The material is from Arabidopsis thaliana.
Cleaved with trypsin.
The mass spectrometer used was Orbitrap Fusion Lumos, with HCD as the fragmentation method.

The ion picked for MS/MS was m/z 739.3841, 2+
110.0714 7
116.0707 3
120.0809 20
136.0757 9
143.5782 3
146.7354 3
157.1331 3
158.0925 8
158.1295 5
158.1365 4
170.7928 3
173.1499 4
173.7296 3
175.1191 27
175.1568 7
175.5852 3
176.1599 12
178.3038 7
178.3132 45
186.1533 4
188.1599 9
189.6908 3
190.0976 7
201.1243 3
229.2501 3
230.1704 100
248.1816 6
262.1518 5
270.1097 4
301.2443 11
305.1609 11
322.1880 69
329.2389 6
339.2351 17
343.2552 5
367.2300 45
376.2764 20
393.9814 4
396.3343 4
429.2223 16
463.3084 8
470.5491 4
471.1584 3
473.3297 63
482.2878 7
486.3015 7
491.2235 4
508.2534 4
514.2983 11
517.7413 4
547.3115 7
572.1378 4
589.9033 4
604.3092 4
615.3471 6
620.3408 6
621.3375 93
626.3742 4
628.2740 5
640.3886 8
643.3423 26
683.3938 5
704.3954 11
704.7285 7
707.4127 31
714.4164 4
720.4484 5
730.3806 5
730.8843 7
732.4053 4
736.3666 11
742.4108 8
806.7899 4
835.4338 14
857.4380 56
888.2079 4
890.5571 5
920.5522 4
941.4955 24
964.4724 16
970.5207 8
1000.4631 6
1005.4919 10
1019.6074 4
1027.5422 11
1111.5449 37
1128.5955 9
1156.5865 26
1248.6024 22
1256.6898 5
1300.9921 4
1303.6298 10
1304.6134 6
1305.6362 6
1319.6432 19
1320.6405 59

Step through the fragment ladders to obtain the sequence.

For precursor m/z 739.3841 and charge 2+: neutral mass 1476.754 Da.

y series read C-terminus first; origin at water plus a proton (19.018):
y1 175.1191: +156.1013 = R
y2 322.1880: +147.0689 = F
y? 508.2534: +186.0654 = a gap consistent with W, or A + D, or E + G
y? 621.3375: +113.0841 = L/I
y? 736.3666: +115.0291 = D
y? 835.4338: +99.0672 = V
y? 964.4724: +129.0386 = E
y? 1111.5449: +147.0725 = F
From the last y ion to the whole peptide (MH+): 366.22 = H with the terminal +229.16

Here is the b series, read from the N-terminus and starting from a proton (1.007):
b1 367.2300: +366.2227 = H with the terminal +229.16
b2 514.2983: +147.0683 = F
b3 643.3423: +129.0440 = E
b4 742.4108: +99.0685 = V
b5 857.4380: +115.0272 = D
b6 970.5207: +113.0827 = L/I
b7 1027.5422: +57.0215 = G
b8 1156.5865: +129.0443 = E
The gap from the last b ion to the whole peptide (MH+, less water) is 303.16, which corresponds to a gap consistent with F + R

The sequence assigned to this spectrum is [TMT6plex]-HFEVDLGEFR, and its computed mass is 1476.756 Da. Telling L from I takes more than these masses.

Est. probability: 99%
Peak labels: y1 (175.1191), y2 (322.1880), y4 (508.2534), y5 (621.3375), y6 (736.3666), y7 (835.4338), y8 (964.4724), y9 (1111.5449), b1 (367.2300), b2 (514.2983), b3 (643.3423), b4 (742.4108), b5 (857.4380), b5++ (429.2223), b6 (970.5207), b7 (1027.5422), b8 (1156.5865), y1-NH3 (158.0925), y2-NH3 (305.1609), y4-NH3 (491.2235), y5-NH3 (604.3092), a1 (339.2351), a2 (486.3015), a3 (615.3471), a4 (714.4164), a8 (1128.5955), precursor-H2O++ (730.3806), Imm-H (110.0714), Imm-F (120.0809), cleaved tag (230.1704), precursor-H2O++ 13C (730.8843)